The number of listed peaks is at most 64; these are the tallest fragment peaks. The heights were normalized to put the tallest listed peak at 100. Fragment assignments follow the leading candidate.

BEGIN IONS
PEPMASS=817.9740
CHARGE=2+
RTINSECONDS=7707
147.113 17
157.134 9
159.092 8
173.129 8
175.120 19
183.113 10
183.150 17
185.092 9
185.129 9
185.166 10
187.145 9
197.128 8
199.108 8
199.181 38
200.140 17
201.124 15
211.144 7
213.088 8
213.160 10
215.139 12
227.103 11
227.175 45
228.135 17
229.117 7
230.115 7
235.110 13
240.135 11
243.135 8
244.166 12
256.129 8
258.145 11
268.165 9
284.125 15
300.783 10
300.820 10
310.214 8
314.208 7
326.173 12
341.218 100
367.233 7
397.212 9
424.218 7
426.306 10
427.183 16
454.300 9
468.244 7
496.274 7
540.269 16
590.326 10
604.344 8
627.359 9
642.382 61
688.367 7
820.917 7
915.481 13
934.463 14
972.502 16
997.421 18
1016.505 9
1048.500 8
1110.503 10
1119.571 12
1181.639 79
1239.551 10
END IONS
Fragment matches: {"y1": 147.113, "y6": 642.382, "y11": 1181.639, "b2": 227.175, "b3": 341.218, "b4": 454.300, "y2-H2O": 258.145, "a2": 199.181, "a4": 426.306, "internal PVA": 268.165, "internal IPV": 310.214, "internal PVAV": 367.233, "internal PEEA": 427.183, "internal PVAVE": 496.274, "internal PEEAI": 540.269}
Call: LLNLPEEAIPVAVEK [fair]
Observed mass: 1633.933 Da

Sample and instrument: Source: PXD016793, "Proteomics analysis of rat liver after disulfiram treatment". The sample analysed here came from Rattus norvegicus. Conditions of this sample: strain: Sprague-Dawley; material: liver; treatment: disulfiram; dose: 100 mg/kg body weight; medium: standard diet; time: 12 weeks. The protease here was trypsin. The instrument in this experiment was Q Exactive; ions were fragmented by HCD.